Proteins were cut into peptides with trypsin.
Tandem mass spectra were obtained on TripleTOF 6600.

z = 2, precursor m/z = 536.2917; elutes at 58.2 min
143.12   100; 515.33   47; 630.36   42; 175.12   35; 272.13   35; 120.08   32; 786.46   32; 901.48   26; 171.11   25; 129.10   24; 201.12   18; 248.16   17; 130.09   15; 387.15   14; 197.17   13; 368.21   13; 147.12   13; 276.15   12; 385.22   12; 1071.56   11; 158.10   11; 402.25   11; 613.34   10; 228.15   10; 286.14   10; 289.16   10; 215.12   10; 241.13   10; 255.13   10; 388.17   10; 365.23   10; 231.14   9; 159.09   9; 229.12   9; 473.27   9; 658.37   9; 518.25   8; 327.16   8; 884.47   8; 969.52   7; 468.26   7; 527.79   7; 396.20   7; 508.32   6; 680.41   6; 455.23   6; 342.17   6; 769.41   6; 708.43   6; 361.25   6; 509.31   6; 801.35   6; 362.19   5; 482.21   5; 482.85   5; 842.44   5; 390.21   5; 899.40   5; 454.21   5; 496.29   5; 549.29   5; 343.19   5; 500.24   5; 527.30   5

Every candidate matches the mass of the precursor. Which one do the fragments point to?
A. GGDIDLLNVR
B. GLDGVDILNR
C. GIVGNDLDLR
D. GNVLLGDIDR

B

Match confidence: very high, 99%
What each peak is:
  175.12 y1
  289.16 y2
  402.25 y3
  515.33 y4
  630.36 y5
  786.46 y7
  901.48 y8
  171.11 b2
  286.14 b3
  272.13 y2-NH3
  385.22 y3-NH3
  613.34 y5-NH3
  769.41 y7-NH3
  143.12 a2
  201.12 internal-LD-CO
  229.12 internal-LD